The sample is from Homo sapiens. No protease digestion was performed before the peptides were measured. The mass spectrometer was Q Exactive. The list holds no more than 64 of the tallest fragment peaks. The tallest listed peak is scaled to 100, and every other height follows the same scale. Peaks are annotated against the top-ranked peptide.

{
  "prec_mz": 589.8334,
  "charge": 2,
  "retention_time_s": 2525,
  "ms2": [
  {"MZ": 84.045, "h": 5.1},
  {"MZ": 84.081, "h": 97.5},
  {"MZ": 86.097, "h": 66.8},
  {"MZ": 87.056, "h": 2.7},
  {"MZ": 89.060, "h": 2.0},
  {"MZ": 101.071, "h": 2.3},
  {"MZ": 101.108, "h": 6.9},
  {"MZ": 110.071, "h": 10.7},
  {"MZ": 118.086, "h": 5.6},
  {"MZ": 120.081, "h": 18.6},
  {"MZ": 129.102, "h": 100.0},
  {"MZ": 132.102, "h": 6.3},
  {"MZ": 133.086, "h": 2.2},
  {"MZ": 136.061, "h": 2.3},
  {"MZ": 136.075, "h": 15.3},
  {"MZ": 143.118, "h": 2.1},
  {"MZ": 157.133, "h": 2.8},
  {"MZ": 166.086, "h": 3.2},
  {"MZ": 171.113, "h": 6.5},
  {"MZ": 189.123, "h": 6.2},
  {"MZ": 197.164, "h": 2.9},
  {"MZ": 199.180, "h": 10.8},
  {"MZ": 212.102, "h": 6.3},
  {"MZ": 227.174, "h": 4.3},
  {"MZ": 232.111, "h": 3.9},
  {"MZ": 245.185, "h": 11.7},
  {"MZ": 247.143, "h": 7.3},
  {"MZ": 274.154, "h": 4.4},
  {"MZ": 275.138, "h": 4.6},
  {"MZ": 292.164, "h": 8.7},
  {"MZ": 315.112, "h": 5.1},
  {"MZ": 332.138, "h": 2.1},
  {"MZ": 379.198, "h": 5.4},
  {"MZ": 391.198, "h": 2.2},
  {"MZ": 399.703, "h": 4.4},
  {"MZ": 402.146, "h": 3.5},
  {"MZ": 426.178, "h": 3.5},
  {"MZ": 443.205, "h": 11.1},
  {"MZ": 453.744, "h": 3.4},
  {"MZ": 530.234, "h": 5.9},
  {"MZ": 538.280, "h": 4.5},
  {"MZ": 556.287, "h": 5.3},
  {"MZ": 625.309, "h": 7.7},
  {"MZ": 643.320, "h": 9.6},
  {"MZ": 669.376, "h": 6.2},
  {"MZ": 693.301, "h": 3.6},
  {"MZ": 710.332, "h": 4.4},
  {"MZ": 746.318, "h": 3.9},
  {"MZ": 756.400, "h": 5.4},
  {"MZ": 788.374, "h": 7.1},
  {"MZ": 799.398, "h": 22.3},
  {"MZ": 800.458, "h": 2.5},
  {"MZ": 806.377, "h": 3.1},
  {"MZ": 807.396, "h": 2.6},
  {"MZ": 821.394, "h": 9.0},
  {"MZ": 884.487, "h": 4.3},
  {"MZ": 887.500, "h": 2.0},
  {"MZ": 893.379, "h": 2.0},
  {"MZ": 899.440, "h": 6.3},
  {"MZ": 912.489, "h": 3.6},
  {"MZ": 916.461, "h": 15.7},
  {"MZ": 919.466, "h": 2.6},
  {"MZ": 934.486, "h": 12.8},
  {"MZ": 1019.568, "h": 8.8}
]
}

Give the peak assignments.
132.10,y1
245.19,y2
800.46,y7
887.50,y8
292.16,b2
379.20,b3
693.30,b6
821.39,b7
934.49,b8
227.17,y2-H2O
274.15,b2-H2O
275.14,b2-NH3
916.46,b8-H2O
101.11,a1
315.11,PNC internal
402.15,SPNC internal
443.21,PNCK internal
556.29,PNCKL internal
669.38,PNCKLL internal
84.08,imm. K-NH3
86.10,imm. L/I
87.06,imm. N
136.08,imm. Y

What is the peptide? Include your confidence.
KYSPNCKLLI
Confidence in the match: almost certain
Runners-up: none in contention